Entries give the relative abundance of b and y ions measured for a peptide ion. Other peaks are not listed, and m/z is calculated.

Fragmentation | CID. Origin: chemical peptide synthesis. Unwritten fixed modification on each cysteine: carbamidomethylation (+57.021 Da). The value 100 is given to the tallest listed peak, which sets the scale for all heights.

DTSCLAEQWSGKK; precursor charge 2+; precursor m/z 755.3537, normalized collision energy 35
217.082 1 b(2)
275.208 1 y(2)
304.114 1 b(3)
332.229 6 y(3)
419.261 15 y(4)
464.145 4 b(4)
523.785 3 y(9)++
577.229 8 b(5)
603.800 32 y(10)++
605.341 27 y(5)
647.316 64 y(11)++
648.266 10 b(6)
682.301 2 b(12)++
697.840 100 y(12)++
733.399 37 y(6)
777.308 8 b(7)
862.442 50 y(7)
905.367 6 b(8)
933.479 84 y(8)
1046.563 34 y(9)
1091.446 10 b(9)
1178.478 4 b(10)
1206.594 10 y(10)
1235.500 2 b(11)
1293.626 5 y(11)
1363.595 5 b(12)

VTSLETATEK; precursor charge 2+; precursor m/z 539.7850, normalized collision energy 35
201.123 20 b(2)
276.155 1 y(2)
288.155 1 b(3)
377.203 8 y(3)
401.239 4 b(4)
439.727 6 y(8)++
448.240 6 y(4)
490.251 6 y(9)++
530.282 6 b(5)
549.288 16 y(5)
631.330 3 b(6)
678.330 27 y(6)
702.367 4 b(7)
791.415 11 y(7)
878.447 100 y(8)
932.457 2 b(9)
979.494 8 y(9)

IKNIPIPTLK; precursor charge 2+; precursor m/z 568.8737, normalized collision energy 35
242.186 11 b(2)
356.229 11 b(3)
458.297 16 y(4)
469.313 25 b(4)
495.821 3 b(9)++
512.332 22 y(9)++
668.434 100 y(6)
679.450 10 b(6)
781.518 15 y(7)
877.551 2 b(8)
895.561 67 y(8)
990.635 5 b(9)

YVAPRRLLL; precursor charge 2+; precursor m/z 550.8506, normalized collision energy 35
245.186 9 y(2)
263.139 13 b(2)
334.176 12 b(3)
358.270 1 y(3)
384.266 1 y(6)++
419.785 7 y(7)++
428.761 25 b(7)++
485.303 100 b(8)++
670.472 1 y(5)
767.525 14 y(6)
838.562 25 y(7)
856.515 17 b(7)
969.599 9 b(8)

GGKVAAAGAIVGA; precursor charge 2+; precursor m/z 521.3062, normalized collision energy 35
242.648 5 b(6)++
243.145 8 b(3)
246.145 27 y(3)
342.214 15 b(4)
359.229 10 y(4)
398.737 50 b(10)++
413.251 40 b(5)
430.266 8 y(5)
448.272 74 b(11)++
464.285 3 y(11)++
476.782 38 b(12)++
484.288 35 b(6)
487.287 33 y(6)
492.795 3 y(12)++
555.325 53 b(7)
558.325 23 y(7)
612.346 11 b(8)
629.362 23 y(8)
683.383 27 b(9)
700.399 7 y(9)
796.468 100 b(10)
799.467 6 y(10)
895.536 39 b(11)
952.557 2 b(12)

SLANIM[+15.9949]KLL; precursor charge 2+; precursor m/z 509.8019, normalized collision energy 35
201.123 10 b(2)
245.186 5 y(2)
272.160 3 b(3)
373.281 7 y(3)
386.203 5 b(4)
387.713 19 b(7)++
409.744 12 y(7)++
444.255 100 b(8)++
466.286 2 y(8)++
499.287 7 b(5)
520.316 12 y(4)
633.400 7 y(5)
646.323 5 b(6)
747.443 14 y(6)
774.418 25 b(7)
818.480 22 y(7)
887.502 34 b(8)

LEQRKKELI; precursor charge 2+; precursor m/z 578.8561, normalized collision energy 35
243.134 5 b(2)
245.186 4 y(2)
371.193 2 b(3)
374.229 3 y(3)
392.245 18 b(6)++
456.767 21 b(7)++
457.793 51 y(7)++
502.324 9 y(4)
513.309 100 b(8)++
522.314 47 y(8)++
527.294 7 b(4)
630.419 2 y(5)
655.389 15 b(5)
783.484 27 b(6)
786.520 3 y(6)
912.526 8 b(7)
914.578 6 y(7)
1043.621 2 y(8)

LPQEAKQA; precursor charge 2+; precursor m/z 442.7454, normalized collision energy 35
211.144 5 b(2)
218.114 4 y(2)
337.677 7 y(6)++
339.203 2 b(3)
346.208 3 y(3)
386.203 100 y(7)++
398.222 6 b(7)++
417.246 6 y(4)
468.245 5 b(4)
539.282 6 b(5)
546.288 7 y(5)
667.377 21 b(6)
674.347 10 y(6)
771.400 4 y(7)

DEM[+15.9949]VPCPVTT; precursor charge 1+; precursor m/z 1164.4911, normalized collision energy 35
392.112 3 b(3)
417.234 8 y(4)
491.181 4 b(4)
577.265 2 y(5)
588.233 2 b(5)
674.318 100 y(6)
748.264 17 b(6)
773.386 5 y(7)
845.317 4 b(7)
920.422 6 y(8)
944.385 100 b(8)
1045.433 51 b(9)
1049.464 2 y(9)